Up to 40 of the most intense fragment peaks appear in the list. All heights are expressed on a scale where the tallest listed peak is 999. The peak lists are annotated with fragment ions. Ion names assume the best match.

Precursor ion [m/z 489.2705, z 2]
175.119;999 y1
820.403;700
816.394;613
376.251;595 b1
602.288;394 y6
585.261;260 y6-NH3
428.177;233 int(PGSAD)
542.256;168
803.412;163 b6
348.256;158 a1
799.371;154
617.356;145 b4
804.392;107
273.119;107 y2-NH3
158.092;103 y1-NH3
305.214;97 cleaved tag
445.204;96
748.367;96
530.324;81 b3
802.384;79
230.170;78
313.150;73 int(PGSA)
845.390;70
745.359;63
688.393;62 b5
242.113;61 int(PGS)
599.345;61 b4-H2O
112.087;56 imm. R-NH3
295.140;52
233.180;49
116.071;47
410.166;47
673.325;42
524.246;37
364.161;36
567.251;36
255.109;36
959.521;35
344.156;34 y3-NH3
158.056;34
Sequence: [+304.2071]-APGSADR (firm)
Modifications: a TMTpro tag on the N-terminus | Formula: C34[13C]7H69N11[15N]2O14 | Theoretical neutral mass: 976.5262 Da | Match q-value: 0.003 | From protein: Solute carrier family 12 member 1 (Slc12a1, P55014) | Protein positions: 141-147 | Protein's organism: Mus musculus | Measured neutral mass: 976.526 Da | Cleavage: one end was not made by the enzyme | Residues the ladder does not order: P2-G3

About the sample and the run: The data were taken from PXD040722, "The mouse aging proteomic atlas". Origin (species): Mus musculus. Sample conditions: strain: C57BL/6J; genotype: wild type; mixed in run: ages 6, 15, 24 and 30 months. The proteins had been digested by trypsin. Instrument used: Orbitrap Fusion Lumos.